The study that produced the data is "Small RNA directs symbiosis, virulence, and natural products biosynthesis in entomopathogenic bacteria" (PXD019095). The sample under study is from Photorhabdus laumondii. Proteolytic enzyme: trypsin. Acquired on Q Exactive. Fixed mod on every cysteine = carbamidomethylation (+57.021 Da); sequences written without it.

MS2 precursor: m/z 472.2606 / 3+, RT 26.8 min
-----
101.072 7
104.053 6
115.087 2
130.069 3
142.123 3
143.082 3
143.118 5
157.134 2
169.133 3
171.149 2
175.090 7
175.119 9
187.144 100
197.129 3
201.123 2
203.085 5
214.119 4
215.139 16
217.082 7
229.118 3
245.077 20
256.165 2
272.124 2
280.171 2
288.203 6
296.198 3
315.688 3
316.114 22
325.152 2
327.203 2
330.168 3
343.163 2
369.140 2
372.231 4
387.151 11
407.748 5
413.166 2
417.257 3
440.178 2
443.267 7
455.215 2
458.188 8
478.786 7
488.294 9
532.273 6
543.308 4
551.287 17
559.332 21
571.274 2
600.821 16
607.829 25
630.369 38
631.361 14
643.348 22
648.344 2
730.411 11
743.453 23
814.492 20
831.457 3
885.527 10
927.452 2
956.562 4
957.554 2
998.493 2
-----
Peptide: TLDEAAALAAANKR
Confidence in the match: very high, 99%
Modifications: none; Formula: C59H103N19O21; Precursor mass error: +1.7 ppm; Taxon: Photorhabdus laumondii; Measured neutral mass: 1413.760 Da; Order not shown by the fragments: T1-L2, N12-K13
Annotation: 115.09 = internal AA-CO, 143.08 = internal AA, 175.12 = y1, 187.14 = a2, 197.13 = b2-H2O, 201.12 = internal LD-CO, 214.12 = internal AAA, 215.14 = b2, 217.08 = internal DE-CO, 229.12 = internal LD, 245.08 = internal DE, 256.17 = internal AAL, 272.12 = internal EAA, 280.17 = y5^2+, 315.69 = y6^2+, 316.11 = internal DEA, 327.20 = internal AAAL, 330.17 = b3, 343.16 = internal EAAA, 372.23 = y7^2+, 387.15 = internal DEAA, 407.75 = y8^2+, 417.26 = y3, 443.27 = y9^2+, 478.79 = y10^2+, 488.29 = y4, 543.31 = y11^2+, 559.33 = y5, 600.82 = y12^2+, 630.37 = y6, 743.45 = y7, 814.49 = y8, 885.53 = y9, 956.56 = y10, 957.55 = y10 isotope